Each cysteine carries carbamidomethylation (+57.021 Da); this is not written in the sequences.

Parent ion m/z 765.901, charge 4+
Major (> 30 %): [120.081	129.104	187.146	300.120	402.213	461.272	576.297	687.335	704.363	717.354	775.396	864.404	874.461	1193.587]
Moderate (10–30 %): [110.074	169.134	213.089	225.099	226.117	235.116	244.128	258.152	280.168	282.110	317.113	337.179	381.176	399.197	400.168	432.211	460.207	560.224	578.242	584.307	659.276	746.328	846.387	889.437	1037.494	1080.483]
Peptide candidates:
* GVTSDKEFSELKPDSVGPVTIVAQDGGSLK 0.90
Modified residues: none
Monoisotopic mass: 3059.5663 Da
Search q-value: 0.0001
Residues whose order the peaks leave open: G1-D5, K6-E7, S9-E10, K12-I21, G26-K30
Peaks accounted for:
461.272: y5
576.297: y6
704.363: y7
775.396: y8
874.461: y9
460.207: b5
717.354: b7
864.404: b8
1080.483: b10
1193.587: b11
687.335: y7-NH3
846.387: b8-H2O
129.104: a2
432.211: a5
213.089: PD internal
244.128: DK internal
282.110: PDS-H2O internal
300.120: PDS internal
120.081: imm. F

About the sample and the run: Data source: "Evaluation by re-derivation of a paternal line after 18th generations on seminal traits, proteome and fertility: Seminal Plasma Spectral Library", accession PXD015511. The specimen is from Oryctolagus cuniculus. The study asks whether 18 generations of selection for daily weight gain in a paternal rabbit line changed semen traits, the seminal plasma and sperm proteome, and fertility, by comparing two groups re-derived from vitrified embryos. These runs form a spectral library: a pool of seminal plasma from both groups, split into gel slices and run in data-dependent mode to support later SWATH quantification. Pooled seminal plasma was resolved by 1D SDS-PAGE into 5 slices, in-gel trypsin digested, and analysed by nano-LC (C18, 30 min gradient) on a TripleTOF 5600 in data-dependent acquisition for a spectral library. The sample: strain: paternal line R; material: seminal plasma; extract: 1D SDS-PAGE gel slices, in-gel trypsin digest. Peptides were produced with trypsin as the protease. Which instrument? TripleTOF 5600.